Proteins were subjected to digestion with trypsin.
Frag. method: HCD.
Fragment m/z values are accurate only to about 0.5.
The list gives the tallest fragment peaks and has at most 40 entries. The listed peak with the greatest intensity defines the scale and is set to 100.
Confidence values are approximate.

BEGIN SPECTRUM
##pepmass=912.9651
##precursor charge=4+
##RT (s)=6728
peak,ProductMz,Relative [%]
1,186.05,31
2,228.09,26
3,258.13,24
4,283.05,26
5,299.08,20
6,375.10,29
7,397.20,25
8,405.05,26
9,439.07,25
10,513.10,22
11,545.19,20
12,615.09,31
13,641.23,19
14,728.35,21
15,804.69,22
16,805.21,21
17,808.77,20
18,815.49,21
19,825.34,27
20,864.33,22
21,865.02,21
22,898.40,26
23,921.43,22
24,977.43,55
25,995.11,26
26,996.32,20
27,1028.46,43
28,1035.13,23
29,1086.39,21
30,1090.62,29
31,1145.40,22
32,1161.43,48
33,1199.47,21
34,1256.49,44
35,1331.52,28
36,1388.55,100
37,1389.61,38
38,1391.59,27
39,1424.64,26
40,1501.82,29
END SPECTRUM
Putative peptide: (cam)-KLDLNSDGQLDFQEFLNLIGGLAIAC(cam)HESFVK
Estimated confidence: low, 55%
Lower-ranked matches: K(cam)LDLNSDGQLDFQEFLNLIGGLAIAC(cam)HESFVK (very low, 30%); other (very low, 15%)
Positional isomers that this scan does not fully resolve.
Observed mass: 3647.831 Da
Matched peaks under the best match:
- b1, 186.05
- y2-H2O, 228.09
- b2, 299.08
- y3-H2O, 375.10
- b3-NH3, 397.20
- y17^3, 615.09
- b5, 641.23
- b6, 728.35
- b7-H2O, 825.34
- y16^2, 865.02
- y17^2, 921.43
- y8, 977.43
- y18^2, 995.11
- b9, 1028.46
- b29^3, 1086.39
- y9, 1090.62
- y10, 1161.43
- b11, 1256.49
- y12, 1331.52
- y13, 1388.55
- y13+i, 1389.61
- y14, 1501.82